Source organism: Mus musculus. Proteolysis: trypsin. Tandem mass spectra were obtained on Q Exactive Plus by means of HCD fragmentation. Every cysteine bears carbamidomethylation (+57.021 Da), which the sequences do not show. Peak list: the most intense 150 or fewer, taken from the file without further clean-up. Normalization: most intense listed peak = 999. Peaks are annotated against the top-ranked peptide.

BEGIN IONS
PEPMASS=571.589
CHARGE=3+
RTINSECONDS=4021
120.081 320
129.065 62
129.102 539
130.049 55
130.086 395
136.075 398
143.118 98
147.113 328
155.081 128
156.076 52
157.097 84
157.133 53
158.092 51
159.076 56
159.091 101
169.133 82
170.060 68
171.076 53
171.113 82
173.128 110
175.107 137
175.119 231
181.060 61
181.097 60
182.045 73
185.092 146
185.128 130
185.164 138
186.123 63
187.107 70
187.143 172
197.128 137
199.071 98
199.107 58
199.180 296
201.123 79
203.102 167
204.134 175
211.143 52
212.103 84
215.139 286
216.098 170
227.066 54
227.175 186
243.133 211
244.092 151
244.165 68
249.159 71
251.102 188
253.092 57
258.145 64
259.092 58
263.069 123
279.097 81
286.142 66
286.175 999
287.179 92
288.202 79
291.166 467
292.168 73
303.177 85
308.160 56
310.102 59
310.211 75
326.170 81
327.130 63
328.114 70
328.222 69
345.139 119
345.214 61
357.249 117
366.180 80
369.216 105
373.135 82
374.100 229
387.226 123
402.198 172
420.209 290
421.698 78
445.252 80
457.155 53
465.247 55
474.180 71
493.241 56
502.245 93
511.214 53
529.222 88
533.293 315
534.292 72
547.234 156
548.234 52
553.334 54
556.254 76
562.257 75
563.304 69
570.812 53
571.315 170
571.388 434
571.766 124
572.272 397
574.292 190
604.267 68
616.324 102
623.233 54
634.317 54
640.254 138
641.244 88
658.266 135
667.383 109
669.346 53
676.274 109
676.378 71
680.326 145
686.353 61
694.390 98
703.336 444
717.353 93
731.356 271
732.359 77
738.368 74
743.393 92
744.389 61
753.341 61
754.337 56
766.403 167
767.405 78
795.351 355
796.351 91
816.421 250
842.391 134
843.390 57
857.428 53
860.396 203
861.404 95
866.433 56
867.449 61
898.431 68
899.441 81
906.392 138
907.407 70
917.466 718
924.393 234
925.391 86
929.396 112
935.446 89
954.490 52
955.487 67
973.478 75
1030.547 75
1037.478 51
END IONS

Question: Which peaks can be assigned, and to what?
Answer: y1 +K = 147.113, y2 +G = 204.134, y3 +S = 291.166, y4 +E = 420.209, y5 +L = 533.293, y6 +M[+15.9949] = 680.326, y7 +D = 795.351, y8 +E = 924.393, y9 +L = 1037.478, b2 +TT = 203.102, b5 +TNE = 547.234, b6 +E = 676.274, y1-H2O = 129.102, y1-NH3 = 130.086, y2-H2O = 186.123, y2-NH3 = 187.107, y4-H2O = 402.198, y5-H2O 2+ = 258.145, y6-CH4SO = 616.324, y7-CH4SO = 731.356, y8-CH4SO = 860.396, y8-H2O = 906.392, y9-CH4SO = 973.478, b2-H2O = 185.092, b3-H2O = 286.142, b5-H2O = 529.222, b6-H2O = 658.266, a2 = 175.107, TNE-H2O internal = 327.130, TNE internal = 345.139, NEE internal = 373.135, TNEE internal = 474.180, y3 iso1 = 292.168, y5 iso1 = 534.292, b5 iso1 = 548.234, y7-CH4SO iso1 = 732.359, y7 iso1 = 796.351, y8-CH4SO iso1 = 861.404, y8 iso1 = 925.391

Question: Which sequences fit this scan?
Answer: TTTNEELEDM[+15.9949]LESGK, 0.99

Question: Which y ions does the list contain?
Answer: y1, y2, y3, y4, y5, y6, y7, y8 and y9.